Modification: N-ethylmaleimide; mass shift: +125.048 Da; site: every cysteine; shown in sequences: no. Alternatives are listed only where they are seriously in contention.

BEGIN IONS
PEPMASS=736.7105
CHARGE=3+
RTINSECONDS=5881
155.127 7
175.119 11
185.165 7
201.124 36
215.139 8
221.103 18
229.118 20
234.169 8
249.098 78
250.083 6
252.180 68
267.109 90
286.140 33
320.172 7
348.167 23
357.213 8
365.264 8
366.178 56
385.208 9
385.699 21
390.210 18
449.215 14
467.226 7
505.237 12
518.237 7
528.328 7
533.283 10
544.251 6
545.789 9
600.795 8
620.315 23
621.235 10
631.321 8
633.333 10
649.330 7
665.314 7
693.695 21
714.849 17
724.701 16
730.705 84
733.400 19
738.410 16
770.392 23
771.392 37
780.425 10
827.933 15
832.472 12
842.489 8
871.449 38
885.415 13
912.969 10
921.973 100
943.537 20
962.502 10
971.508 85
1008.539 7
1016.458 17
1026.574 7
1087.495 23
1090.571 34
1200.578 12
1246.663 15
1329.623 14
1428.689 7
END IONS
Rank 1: EHVTSILVEIAMDHKDSQR (confident)
Chemical formula: C93H154N28O32S
Theoretical neutral mass: 2207.1005 Da
Precursor mass error: +4.2 ppm
Matched intensity: 70%
Bond coverage: 17 of 18
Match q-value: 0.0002
Measured neutral mass: 2207.110 Da
Order not fixed by the main ion series: S17-Q18
Fragment matches:
175.119,y1+ +R
390.210,y3+ +SQ
505.237,y4+ +D
633.333,y5+ +K
770.392,y6+ +H
385.699,y6++
885.415,y7+ +D
1016.458,y8+ +M
1087.495,y9+ +A
544.251,y9++
1200.578,y10+ +I
600.795,y10++
1329.623,y11+ +E
665.314,y11++
1428.689,y12+ +V
714.849,y12++
771.392,y13++ +L
827.933,y14++ +I
871.449,y15++ +S
921.973,y16++ +T
971.508,y17++ +V
693.695,y18+++ +H
267.109,b2+ +EH
366.178,b3+ +V
467.226,b4+ +T
780.425,b7+ +SIL
1008.539,b9+ +VE
912.969,y16-H2O++
962.502,y17-H2O++
249.098,b2-H2O+
348.167,b3-H2O+
449.215,b4-H2O+
649.330,b6-H2O+
730.705,precursor-H2O+++
201.124,internal-VT
229.118,internal-VE

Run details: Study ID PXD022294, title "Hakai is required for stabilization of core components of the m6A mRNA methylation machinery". The sample was sourced from Drosophila melanogaster. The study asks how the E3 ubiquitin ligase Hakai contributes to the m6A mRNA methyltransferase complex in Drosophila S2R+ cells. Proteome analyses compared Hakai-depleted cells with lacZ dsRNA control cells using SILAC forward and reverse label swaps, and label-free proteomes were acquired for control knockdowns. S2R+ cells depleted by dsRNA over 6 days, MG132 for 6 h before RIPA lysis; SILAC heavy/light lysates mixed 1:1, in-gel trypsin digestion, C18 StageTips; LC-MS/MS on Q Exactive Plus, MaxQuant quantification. The sample: strain: S2R+; material: cells; silac mix: Hakai knockdown (heavy) vs lacZ control knockdown (light), forward. The proteins had been digested by trypsin. Acquired on Q Exactive Plus with HCD.